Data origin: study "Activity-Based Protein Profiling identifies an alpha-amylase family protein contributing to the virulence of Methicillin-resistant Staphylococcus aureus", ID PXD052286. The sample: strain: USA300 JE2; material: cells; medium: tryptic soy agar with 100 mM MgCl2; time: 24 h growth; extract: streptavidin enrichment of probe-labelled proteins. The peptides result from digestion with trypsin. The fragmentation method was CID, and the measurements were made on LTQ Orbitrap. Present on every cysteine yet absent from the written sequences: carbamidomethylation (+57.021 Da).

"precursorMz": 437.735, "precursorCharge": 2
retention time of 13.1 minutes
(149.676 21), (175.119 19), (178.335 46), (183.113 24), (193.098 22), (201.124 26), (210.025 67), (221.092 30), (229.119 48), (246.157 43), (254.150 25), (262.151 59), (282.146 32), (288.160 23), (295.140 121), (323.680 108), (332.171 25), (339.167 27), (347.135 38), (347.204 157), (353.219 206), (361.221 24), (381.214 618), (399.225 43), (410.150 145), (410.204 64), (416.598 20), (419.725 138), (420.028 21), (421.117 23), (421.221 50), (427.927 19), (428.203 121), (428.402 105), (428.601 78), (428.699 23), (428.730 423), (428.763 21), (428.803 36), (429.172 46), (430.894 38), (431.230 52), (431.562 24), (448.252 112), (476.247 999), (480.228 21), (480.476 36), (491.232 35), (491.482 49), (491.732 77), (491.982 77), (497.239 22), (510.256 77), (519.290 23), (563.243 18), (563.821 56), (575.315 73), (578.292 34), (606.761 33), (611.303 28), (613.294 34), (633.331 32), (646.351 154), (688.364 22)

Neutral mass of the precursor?
In daltons, 873.455, from (m/z − 1.00728) × 2.

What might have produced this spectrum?
EVAVETAR
ID confidence: confident, 99%
Also possible: none

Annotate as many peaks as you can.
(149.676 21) ?, (175.119 19) y1, (178.335 46) ?, (183.113 24) ?, (193.098 22) ?, (201.124 26) a2, (210.025 67) ?, (221.092 30) ?, (229.119 48) b2, (246.157 43) y2, (254.150 25) ?, (262.151 59) ?, (282.146 32) b3-H2O, (288.160 23) y5++, (295.140 121) ?, (323.680 108) y6++, (332.171 25) ?, (339.167 27) ?, (347.135 38) ?, (347.204 157) y3, (353.219 206) ?, (361.221 24) ?, (381.214 618) b4-H2O, (399.225 43) b4, (410.150 145) ?, (410.204 64) ?, (416.598 20) ?, (419.725 138) ?, (420.028 21) ?, (421.117 23) ?, (421.221 50) ?, (427.927 19) ?, (428.203 121) ?, (428.402 105) ?, (428.601 78) ?, (428.699 23) ?, (428.730 423) parent-H2O++, (428.763 21) ?, (428.803 36) ?, (429.172 46) ?, (430.894 38) ?, (431.230 52) ?, (431.562 24) ?, (448.252 112) ?, (476.247 999) y4, (480.228 21) ?, (480.476 36) ?, (491.232 35) ?, (491.482 49) ?, (491.732 77) ?, (491.982 77) ?, (497.239 22) ?, (510.256 77) b5-H2O, (519.290 23) ?, (563.243 18) ?, (563.821 56) ?, (575.315 73) y5, (578.292 34) ?, (606.761 33) ?, (611.303 28) b6-H2O, (613.294 34) ?, (633.331 32) ?, (646.351 154) y6, (688.364 22) ?